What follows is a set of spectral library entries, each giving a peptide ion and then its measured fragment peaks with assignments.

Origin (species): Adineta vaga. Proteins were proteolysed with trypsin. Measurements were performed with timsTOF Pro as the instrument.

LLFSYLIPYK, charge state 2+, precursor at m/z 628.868
• mz 230.131 intensity 34
• mz 232.117 intensity 41
• mz 262.114 intensity 37
• mz 271.108 intensity 48
• mz 276.135 intensity 82
• mz 277.133 intensity 52
• mz 285.163 intensity 40
• mz 311.178 intensity 54
• mz 316.151 intensity 37
• mz 331.188 intensity 33
• mz 346.157 intensity 31
• mz 356.191 intensity 46
• mz 364.188 intensity 165 [internal SYL]
• mz 373.153 intensity 72
• mz 374.189 intensity 31
• mz 380.162 intensity 120 [internal FSY-H2O]
• mz 391.226 intensity 35
• mz 398.172 intensity 129 [internal FSY]
• mz 407.229 intensity 775 [y3]
• mz 414.201 intensity 50
• mz 416.254 intensity 36
• mz 419.250 intensity 85
• mz 420.245 intensity 56
• mz 432.274 intensity 33
• mz 459.240 intensity 113
• mz 459.294 intensity 31
• mz 461.280 intensity 93 [b4]
• mz 477.271 intensity 53 [internal SYLI]
• mz 483.259 intensity 90
• mz 484.270 intensity 90
• mz 486.240 intensity 54
• mz 492.267 intensity 36
• mz 492.290 intensity 46
• mz 495.265 intensity 32
• mz 501.703 intensity 31
• mz 503.261 intensity 122
• mz 513.263 intensity 68
• mz 520.227 intensity 44
• mz 520.313 intensity 477 [y4]
• mz 534.272 intensity 231
• mz 535.251 intensity 83
• mz 537.268 intensity 34
• mz 539.255 intensity 44
• mz 559.780 intensity 93
• mz 564.339 intensity 35
• mz 572.349 intensity 106
• mz 573.315 intensity 250
• mz 573.826 intensity 34
• mz 578.306 intensity 35
• mz 579.214 intensity 39
• mz 580.288 intensity 35
• mz 588.274 intensity 35
• mz 596.324 intensity 56
• mz 596.344 intensity 173 [a5]
• mz 605.310 intensity 938
• mz 607.266 intensity 46
• mz 607.298 intensity 69
• mz 615.849 intensity 36
• mz 619.312 intensity 62
• mz 622.325 intensity 56
• mz 624.340 intensity 219 [b5]
• mz 630.842 intensity 38
• mz 633.302 intensity 118
• mz 633.396 intensity 77 [y5]
• mz 652.339 intensity 46
• mz 677.368 intensity 32
• mz 720.415 intensity 33
• mz 752.374 intensity 727
• mz 759.437 intensity 79
• mz 762.362 intensity 99
• mz 776.392 intensity 33
• mz 777.401 intensity 37
• mz 789.466 intensity 44
• mz 796.462 intensity 368 [y6]
• mz 804.409 intensity 44
• mz 814.444 intensity 33
• mz 820.410 intensity 40
• mz 832.345 intensity 31
• mz 849.379 intensity 92
• mz 851.389 intensity 52
• mz 860.490 intensity 58
• mz 866.418 intensity 1000
• mz 867.465 intensity 44
• mz 869.488 intensity 37
• mz 878.390 intensity 93
• mz 883.493 intensity 498 [y7]
• mz 961.536 intensity 81
• mz 980.519 intensity 82
• mz 1012.525 intensity 71
• mz 1020.503 intensity 295
• mz 1030.564 intensity 942 [y8]
• mz 1036.527 intensity 50
• mz 1037.523 intensity 421
• mz 1037.538 intensity 165
• mz 1040.549 intensity 54
• mz 1048.563 intensity 100
• mz 1049.582 intensity 47
• mz 1108.568 intensity 173
• mz 1143.640 intensity 84 [y9]
• mz 1144.649 intensity 98 [y9 iso1]
Confidence in the match: 0.99

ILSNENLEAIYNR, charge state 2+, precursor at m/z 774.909
• mz 227.176 intensity 39 [b2]
• mz 227.181 intensity 39
• mz 244.094 intensity 96 [internal NE]
• mz 311.199 intensity 47
• mz 314.205 intensity 48 [b3]
• mz 331.129 intensity 55
• mz 334.144 intensity 45
• mz 374.244 intensity 39
• mz 427.162 intensity 42
• mz 444.214 intensity 56
• mz 445.174 intensity 54
• mz 452.226 intensity 584 [y3]
• mz 513.241 intensity 60
• mz 522.321 intensity 42
• mz 535.301 intensity 45
• mz 541.299 intensity 37
• mz 552.301 intensity 38
• mz 557.251 intensity 136
• mz 557.295 intensity 110 [b5]
• mz 565.312 intensity 213 [y4]
• mz 587.269 intensity 48
• mz 626.316 intensity 128
• mz 632.844 intensity 49
• mz 636.350 intensity 710 [y5]
• mz 643.344 intensity 48 [a6]
• mz 646.339 intensity 34
• mz 648.382 intensity 72
• mz 653.324 intensity 81 [b6-H2O]
• mz 661.335 intensity 35
• mz 661.825 intensity 130 [y11++]
• mz 667.329 intensity 35
• mz 670.263 intensity 38
• mz 671.342 intensity 59 [b6]
• mz 674.836 intensity 52
• mz 686.338 intensity 46
• mz 694.335 intensity 43
• mz 708.843 intensity 42
• mz 718.366 intensity 48 [y12++]
• mz 718.870 intensity 64 [y12++ iso1]
• mz 723.368 intensity 48
• mz 725.357 intensity 36
• mz 736.383 intensity 55
• mz 757.385 intensity 88
• mz 759.354 intensity 42
• mz 765.390 intensity 1000 [y6]
• mz 765.903 intensity 112 [prec-H2O++]
• mz 766.368 intensity 49
• mz 767.887 intensity 40
• mz 776.918 intensity 54
• mz 780.907 intensity 46
• mz 784.420 intensity 62 [b7]
• mz 800.382 intensity 50
• mz 813.364 intensity 34
• mz 831.519 intensity 118
• mz 861.442 intensity 35 [y7-NH3]
• mz 869.389 intensity 34
• mz 878.469 intensity 373 [y7]
• mz 909.410 intensity 44
• mz 913.464 intensity 43 [b8]
• mz 943.457 intensity 50
• mz 958.558 intensity 87
• mz 967.484 intensity 60 [b9-NH3]
• mz 975.489 intensity 88 [y8-NH3]
• mz 985.505 intensity 60
• mz 985.547 intensity 63
• mz 992.514 intensity 343 [y8]
• mz 1069.556 intensity 44
• mz 1082.555 intensity 34
• mz 1088.609 intensity 84
• mz 1097.590 intensity 34 [b10]
• mz 1104.540 intensity 39 [y9-NH3]
• mz 1121.563 intensity 66 [y9]
• mz 1144.532 intensity 58
• mz 1158.553 intensity 89
• mz 1217.574 intensity 38 [y10-H2O]
• mz 1231.582 intensity 36
• mz 1235.603 intensity 45 [y10]
• mz 1265.684 intensity 93
• mz 1271.615 intensity 109
• mz 1285.594 intensity 46
• mz 1305.617 intensity 120 [y11-NH3]
• mz 1307.615 intensity 178
• mz 1322.637 intensity 461 [y11]
• mz 1330.687 intensity 50
• mz 1333.620 intensity 41
• mz 1401.653 intensity 56
• mz 1417.717 intensity 66 [y12-H2O]
• mz 1435.711 intensity 45 [y12]
• mz 1444.635 intensity 64
• mz 1513.849 intensity 48
• mz 1519.714 intensity 45
• mz 1530.680 intensity 67
• mz 1545.815 intensity 118
• mz 1549.735 intensity 692
• mz 1551.820 intensity 164
• mz 1555.890 intensity 247
• mz 1556.777 intensity 352
• mz 3062.335 intensity 75
• mz 3114.664 intensity 106
• mz 5000.000 intensity 158
Confidence in the match: 0.99

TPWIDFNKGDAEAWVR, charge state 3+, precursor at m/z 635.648
• mz 226.120 intensity 26
• mz 255.148 intensity 53
• mz 256.143 intensity 41 [internal PW-CO]
• mz 272.176 intensity 61
• mz 274.187 intensity 28 [y2]
• mz 284.139 intensity 86 [internal PW]
• mz 385.187 intensity 119 [b3]
• mz 397.224 intensity 31 [internal PWI]
• mz 398.171 intensity 39
• mz 415.200 intensity 59 [y7-NH3++]
• mz 460.268 intensity 112 [y3]
• mz 470.282 intensity 25
• mz 490.232 intensity 48 [internal IDFN]
• mz 498.272 intensity 41 [b4]
• mz 512.251 intensity 104 [internal PWID]
• mz 516.270 intensity 70 [y9++]
• mz 531.305 intensity 250 [y4]
• mz 562.264 intensity 39 [internal WIDF]
• mz 588.308 intensity 27
• mz 613.299 intensity 92 [b5]
• mz 614.282 intensity 23
• mz 618.320 intensity 33
• mz 630.315 intensity 73
• mz 632.290 intensity 28
• mz 638.310 intensity 55 [y11-NH3++]
• mz 646.823 intensity 166 [y11++]
• mz 659.318 intensity 52 [internal PWIDF]
• mz 660.346 intensity 218 [y5]
• mz 670.305 intensity 27
• mz 675.318 intensity 24
• mz 677.291 intensity 39
• mz 695.827 intensity 59 [y12-NH3++]
• mz 717.356 intensity 25
• mz 731.385 intensity 333 [y6]
• mz 760.368 intensity 33 [b6]
• mz 773.359 intensity 26 [internal PWIDFN]
• mz 790.378 intensity 46
• mz 828.403 intensity 30 [y7-H2O]
• mz 830.391 intensity 26
• mz 845.407 intensity 340 [y14-NH3++]
• mz 847.442 intensity 45
• mz 856.395 intensity 35 [b7-H2O]
• mz 861.415 intensity 45
• mz 874.406 intensity 38 [b7]
• mz 884.431 intensity 22
• mz 902.949 intensity 78
• mz 903.434 intensity 750 [y8]
• mz 910.467 intensity 37
• mz 957.479 intensity 34
• mz 976.453 intensity 22
• mz 985.476 intensity 25 [b8-NH3]
• mz 1031.528 intensity 155 [y9]
• mz 1039.508 intensity 34
• mz 1041.514 intensity 63 [b9-H2O]
• mz 1059.534 intensity 29 [b9]
• mz 1061.499 intensity 28
• mz 1073.510 intensity 53
• mz 1093.506 intensity 32
• mz 1111.519 intensity 36
• mz 1128.539 intensity 70 [y10-NH3]
• mz 1145.572 intensity 212 [y10]
• mz 1156.542 intensity 27 [b10-H2O]
• mz 1175.557 intensity 30
• mz 1244.586 intensity 32
• mz 1246.590 intensity 27
• mz 1275.616 intensity 72 [y11-NH3]
• mz 1292.640 intensity 328 [y11]
• mz 1302.607 intensity 24
• mz 1354.694 intensity 28
• mz 1397.769 intensity 29
• mz 1407.668 intensity 814 [y12]
• mz 1485.720 intensity 36
• mz 1502.726 intensity 161
• mz 1510.848 intensity 27
• mz 1520.753 intensity 837 [y13]
• mz 1579.765 intensity 73
• mz 1579.799 intensity 96
• mz 1579.821 intensity 65
• mz 1689.807 intensity 287 [y14-NH3]
• mz 1706.833 intensity 963 [y14]
• mz 1754.875 intensity 21
• mz 1785.867 intensity 148 [y15-H2O]
• mz 1802.861 intensity 129
• mz 1803.888 intensity 1000 [y15]
• mz 1842.891 intensity 29
• mz 1867.889 intensity 26
• mz 1885.917 intensity 143
• mz 1904.935 intensity 641 [prec]
• mz 2255.085 intensity 68
• mz 2337.254 intensity 24
• mz 2473.316 intensity 31
• mz 2509.269 intensity 31
• mz 2544.341 intensity 83
• mz 2819.777 intensity 47
• mz 3175.895 intensity 233
• mz 3424.545 intensity 30
• mz 3760.317 intensity 56
• mz 3817.549 intensity 34
• mz 4450.517 intensity 54
• mz 5000.000 intensity 263
Confidence in the match: 0.99

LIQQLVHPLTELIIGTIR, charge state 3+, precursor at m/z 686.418
• mz 228.142 intensity 16
• mz 350.219 intensity 45 [internal LVH]
• mz 353.182 intensity 21
• mz 355.235 intensity 49 [b3]
• mz 367.222 intensity 17
• mz 370.207 intensity 44 [internal IQQ]
• mz 372.260 intensity 19
• mz 398.203 intensity 20
• mz 409.239 intensity 19
• mz 424.280 intensity 17
• mz 428.264 intensity 29 [y4-H2O]
• mz 446.274 intensity 209 [y4]
• mz 451.265 intensity 43
• mz 451.297 intensity 26
• mz 452.261 intensity 23
• mz 469.277 intensity 38 [internal QQLV]
• mz 483.292 intensity 22 [b4]
• mz 483.306 intensity 29
• mz 517.570 intensity 22
• mz 522.829 intensity 19
• mz 528.224 intensity 23
• mz 557.326 intensity 21
• mz 559.356 intensity 497 [y5]
• mz 561.283 intensity 23
• mz 561.312 intensity 38
• mz 568.394 intensity 23
• mz 571.299 intensity 18
• mz 578.339 intensity 76
• mz 580.327 intensity 42
• mz 588.330 intensity 63
• mz 590.321 intensity 28
• mz 596.380 intensity 122 [b5]
• mz 599.688 intensity 18
• mz 606.335 intensity 129
• mz 628.843 intensity 20
• mz 629.368 intensity 23
• mz 636.872 intensity 47 [b11++]
• mz 652.400 intensity 19
• mz 672.440 intensity 286 [y6]
• mz 677.363 intensity 36
• mz 678.407 intensity 17
• mz 679.356 intensity 38
• mz 688.423 intensity 26
• mz 695.446 intensity 96 [b6]
• mz 708.691 intensity 20
• mz 711.076 intensity 16
• mz 719.427 intensity 29
• mz 720.422 intensity 33
• mz 731.441 intensity 24 [y13++]
• mz 736.452 intensity 19
• mz 771.458 intensity 16
• mz 785.527 intensity 174 [y7]
• mz 785.538 intensity 82
• mz 787.986 intensity 77 [y14++]
• mz 790.451 intensity 69
• mz 799.439 intensity 37
• mz 805.463 intensity 22
• mz 807.011 intensity 20
• mz 816.035 intensity 20
• mz 829.065 intensity 17
• mz 832.507 intensity 57 [b7]
• mz 843.771 intensity 22
• mz 844.485 intensity 17
• mz 845.014 intensity 23
• mz 852.994 intensity 27
• mz 886.463 intensity 18
• mz 899.534 intensity 25
• mz 908.575 intensity 23
• mz 910.042 intensity 28
• mz 914.561 intensity 23 [y8]
• mz 1015.612 intensity 160 [y9]
• mz 1029.560 intensity 42
• mz 1030.511 intensity 19
• mz 1043.644 intensity 18
• mz 1128.696 intensity 37 [y10]
• mz 1129.714 intensity 101
• mz 1142.635 intensity 53
• mz 1160.647 intensity 16
• mz 1225.751 intensity 146 [y11]
• mz 1225.762 intensity 168
• mz 1254.725 intensity 40 [b11-H2O]
• mz 1257.711 intensity 20
• mz 1272.735 intensity 133 [b11]
• mz 1325.779 intensity 39
• mz 1344.809 intensity 163 [y12-H2O]
• mz 1362.811 intensity 345 [y12]
• mz 1364.821 intensity 27
• mz 1385.824 intensity 62 [b12]
• mz 1461.894 intensity 20 [y13]
• mz 1574.965 intensity 181 [y14]
• mz 1685.004 intensity 276 [y15-H2O]
• mz 1703.018 intensity 512 [y15]
• mz 1813.059 intensity 842
• mz 1813.071 intensity 231 [y16-H2O]
• mz 1813.096 intensity 178
• mz 1831.078 intensity 1000 [y16]
• mz 1928.157 intensity 50
• mz 1944.171 intensity 302 [y17]
• mz 3412.989 intensity 95
• mz 5000.000 intensity 20
Confidence in the match: 0.99

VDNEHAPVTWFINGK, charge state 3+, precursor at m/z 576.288
• mz 266.044 intensity 39
• mz 288.133 intensity 56 [internal TW]
• mz 290.164 intensity 37
• mz 306.160 intensity 40 [internal WF-CO]
• mz 318.179 intensity 287 [y3]
• mz 325.680 intensity 37
• mz 333.647 intensity 92 [b6++]
• mz 334.153 intensity 99 [internal WF]
• mz 374.203 intensity 78
• mz 379.157 intensity 36
• mz 382.177 intensity 56 [b7++]
• mz 430.208 intensity 51
• mz 431.264 intensity 193 [y4]
• mz 433.730 intensity 39
• mz 439.207 intensity 48
• mz 448.717 intensity 43
• mz 456.214 intensity 44
• mz 468.186 intensity 42
• mz 468.736 intensity 55
• mz 478.215 intensity 39
• mz 481.162 intensity 53
• mz 493.296 intensity 40
• mz 516.916 intensity 45
• mz 518.588 intensity 47
• mz 521.211 intensity 65
• mz 522.295 intensity 37 [y9-H2O++]
• mz 523.598 intensity 44
• mz 526.234 intensity 37
• mz 531.290 intensity 72 [y9++]
• mz 531.795 intensity 96 [y9++ iso1]
• mz 532.255 intensity 47
• mz 534.272 intensity 69 [internal VTWF]
• mz 537.588 intensity 41
• mz 537.886 intensity 41
• mz 538.788 intensity 39
• mz 540.797 intensity 43
• mz 543.221 intensity 46
• mz 543.809 intensity 40
• mz 552.758 intensity 66
• mz 558.788 intensity 38
• mz 561.278 intensity 41
• mz 566.037 intensity 54
• mz 566.260 intensity 40 [b10-H2O++]
• mz 567.216 intensity 161
• mz 570.292 intensity 39 [prec-H2O+++]
• mz 570.622 intensity 184 [prec-NH3+++]
• mz 578.275 intensity 43
• mz 578.299 intensity 71
• mz 578.330 intensity 1000 [y5]
• mz 578.645 intensity 40
• mz 589.823 intensity 44
• mz 595.209 intensity 39
• mz 610.313 intensity 41
• mz 636.314 intensity 43
• mz 638.290 intensity 68 [a6]
• mz 648.288 intensity 41
• mz 648.315 intensity 59
• mz 649.309 intensity 39
• mz 659.362 intensity 39
• mz 666.244 intensity 53
• mz 666.284 intensity 492 [b6]
• mz 668.289 intensity 59
• mz 681.861 intensity 48
• mz 691.329 intensity 64
• mz 698.286 intensity 38
• mz 729.311 intensity 44
• mz 731.363 intensity 65
• mz 742.390 intensity 40
• mz 749.374 intensity 64
• mz 763.318 intensity 51
• mz 763.337 intensity 251 [b7]
• mz 764.360 intensity 38
• mz 764.383 intensity 48
• mz 764.406 intensity 689 [y6]
• mz 764.453 intensity 37
• mz 781.354 intensity 44
• mz 792.377 intensity 53
• mz 792.890 intensity 40
• mz 797.379 intensity 41
• mz 817.409 intensity 51
• mz 819.875 intensity 39
• mz 821.420 intensity 44
• mz 834.415 intensity 302 [a8]
• mz 847.431 intensity 44 [y7-H2O]
• mz 862.392 intensity 278
• mz 862.404 intensity 424 [b8]
• mz 865.458 intensity 616 [y7]
• mz 919.425 intensity 122
• mz 945.440 intensity 149 [b9-H2O]
• mz 963.455 intensity 385 [b9]
• mz 964.515 intensity 51 [y8]
• mz 1062.560 intensity 39
• mz 1082.521 intensity 48
• mz 1121.528 intensity 97
• mz 1149.535 intensity 117 [b10]
• mz 1269.682 intensity 119 [y11]
• mz 1297.541 intensity 56
• mz 1512.762 intensity 421 [y13]
• mz 1609.782 intensity 254 [y14-H2O]
• mz 1627.785 intensity 442 [y14]
Confidence in the match: 0.99